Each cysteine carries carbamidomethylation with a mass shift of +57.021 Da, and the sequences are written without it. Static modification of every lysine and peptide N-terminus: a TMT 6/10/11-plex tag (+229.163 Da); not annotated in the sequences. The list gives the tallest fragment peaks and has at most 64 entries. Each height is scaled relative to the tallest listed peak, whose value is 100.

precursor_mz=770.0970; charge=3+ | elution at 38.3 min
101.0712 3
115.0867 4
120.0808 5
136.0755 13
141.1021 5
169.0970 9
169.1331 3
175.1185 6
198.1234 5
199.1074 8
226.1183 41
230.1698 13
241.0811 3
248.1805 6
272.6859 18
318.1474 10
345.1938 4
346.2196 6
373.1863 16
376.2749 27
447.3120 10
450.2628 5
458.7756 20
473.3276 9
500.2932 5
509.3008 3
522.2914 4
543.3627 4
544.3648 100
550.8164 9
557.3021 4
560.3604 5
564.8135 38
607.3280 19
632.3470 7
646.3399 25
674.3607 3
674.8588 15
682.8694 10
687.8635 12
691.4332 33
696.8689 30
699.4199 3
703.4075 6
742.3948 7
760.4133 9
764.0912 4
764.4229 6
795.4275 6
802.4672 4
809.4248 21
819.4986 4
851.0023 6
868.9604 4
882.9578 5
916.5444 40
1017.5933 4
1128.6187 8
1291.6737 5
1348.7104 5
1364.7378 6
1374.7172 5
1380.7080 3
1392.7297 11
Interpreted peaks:
Imm-Q	101.0712
Imm-F	120.0808
Imm-Y	136.0755
int PA-CO	141.1021
int PA	169.0970
int PQ-CO	198.1234
int TP	199.1074
int PQ	226.1183
intact tag	230.1698
y3++	272.6859
y4++	346.2196
int PQF	373.1863
y1	376.2749
y2	447.3120
y6-NH3++	450.2628
y6++	458.7756
b7++	500.2932
y7++	509.3008
y3	544.3648
b8++	564.8135
b9++	646.3399
b10-H2O++	687.8635
y4	691.4332
b10++	696.8689
prec-H2O+++	764.0912
prec-NH3+++	764.4229
y5-NH3	802.4672
b12++	809.4248
y5	819.4986
b13++	882.9578
y6	916.5444
y7	1017.5933
b8	1128.6187
b9	1291.6737
a10	1364.7378
b10-H2O	1374.7172
b10	1392.7297
Possible identities:
* RDLLASNEYTPQFPAK: 0.99
Mods: only the fixed ones; Calculated mass: 2307.2629 Da; Error: +2.7 ppm; Observed mass: 2307.269 Da; Residues the ladder does not order: R1-N7

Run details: The sample originates from Oceanidesulfovibrio marinus. The sample: run type: fraction series; strain: CS1; material: cells. Digestion of the proteins employed trypsin. The instrument in this experiment was Q Exactive Plus; ions were fragmented by HCD.